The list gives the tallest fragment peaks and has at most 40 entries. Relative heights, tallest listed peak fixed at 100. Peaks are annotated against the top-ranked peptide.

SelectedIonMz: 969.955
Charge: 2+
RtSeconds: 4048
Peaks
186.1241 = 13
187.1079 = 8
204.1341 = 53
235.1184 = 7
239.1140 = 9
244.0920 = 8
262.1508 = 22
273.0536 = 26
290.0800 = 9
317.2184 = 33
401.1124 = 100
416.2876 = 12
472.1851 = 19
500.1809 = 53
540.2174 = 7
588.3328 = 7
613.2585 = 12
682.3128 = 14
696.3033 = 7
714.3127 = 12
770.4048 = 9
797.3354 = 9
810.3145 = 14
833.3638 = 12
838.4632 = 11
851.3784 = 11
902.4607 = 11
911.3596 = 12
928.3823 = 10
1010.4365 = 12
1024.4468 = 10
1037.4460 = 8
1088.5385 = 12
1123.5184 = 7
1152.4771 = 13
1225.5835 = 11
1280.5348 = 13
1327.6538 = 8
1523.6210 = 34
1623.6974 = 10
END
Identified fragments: 401.11 [b3], 500.18 [b4], 204.13 [y2], 1523.62 [b13], 317.22 [y3], 273.05 [b2], 472.19 [a4], 1280.53 [b10], 1152.48 [b9], 186.12 [y2-18], 613.26 [b5], 833.36 [b7-18], 1088.54 [y10], 416.29 [y4], 714.31 [b6], 851.38 [b7], 902.46 [y9], 770.40 [y8-17], 239.11 [TH internal], 187.11 [y2-17], 244.09 [DQ internal], 1037.45 [b8], 588.33 [y6], 540.22 [THWD internal], 696.30 [b6-18]
Possible identities:
1) C(+39.99)EQVLTHWDQAGDVLGK: 0.75

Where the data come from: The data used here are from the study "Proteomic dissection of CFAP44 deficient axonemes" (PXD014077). Species of origin: Leishmania mexicana MHOM/GT/2001/U1103. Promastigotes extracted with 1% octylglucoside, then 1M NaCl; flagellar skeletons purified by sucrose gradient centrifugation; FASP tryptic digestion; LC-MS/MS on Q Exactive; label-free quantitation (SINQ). Recorded for this sample: strain: MHOM/GT/2001/U1103 Cas9 T7; material: flagellar skeletons (axonemes) of promastigotes; genotype: parental (Cas9 T7); extract: detergent- and salt-insoluble flagellar skeleton fraction. Protein digestion was performed with trypsin. The mass spectrometer used was Q Exactive, with HCD as the fragmentation method.